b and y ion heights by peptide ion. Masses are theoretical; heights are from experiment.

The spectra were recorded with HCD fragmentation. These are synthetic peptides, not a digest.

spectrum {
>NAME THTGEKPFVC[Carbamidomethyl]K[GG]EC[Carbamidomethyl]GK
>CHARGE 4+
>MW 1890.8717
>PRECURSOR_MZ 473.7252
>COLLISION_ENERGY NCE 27
Product m/z,rel_int,Ion
147.113,90,y1
204.134,240,y2
239.114,999,b2
327.664,40,b6^2+
340.162,190,b3
364.165,549,y3
368.176,30,y5^2+
376.190,60,b7^2+
397.183,60,b4
413.527,150,y9^3+
448.192,100,y6^2+
449.725,160,b8^2+
456.225,20,y10^3+
467.231,80,b11^3+
493.208,500,y4
497.726,40,y7^2+
499.259,240,b9^2+
510.245,80,b12^3+
518.246,50,y12^3+
526.226,300,b5
551.929,270,y13^3+
563.589,60,b13^3+
571.260,90,y8^2+
579.274,240,b10^2+
582.596,50,b14^3+
597.615,90,y14^3+
619.786,509,y9^2+
654.321,170,b6
683.834,30,y10^2+
735.345,190,y5
748.355,90,y11^2+
776.866,80,y12^2+
895.376,110,y6
994.444,50,y7
997.510,20,b9
}

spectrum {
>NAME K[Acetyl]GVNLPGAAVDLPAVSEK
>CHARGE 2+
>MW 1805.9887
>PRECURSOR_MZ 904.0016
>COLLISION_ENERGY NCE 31
Product m/z,rel_int,Ion
147.113,20,y1
228.134,180,b2
327.203,290,b3
363.187,110,y3
441.246,280,b4
462.256,50,y4
554.330,430,b5
627.340,70,y13^2+
630.346,480,y6
743.430,190,y7
779.441,30,b8
858.457,110,y8
957.525,80,y9
1028.562,80,y10
1064.573,20,b11
1099.599,40,y11
1156.621,80,y12
1177.658,10,b12
1253.674,999,y13
1366.758,60,y14
1480.801,50,y15
}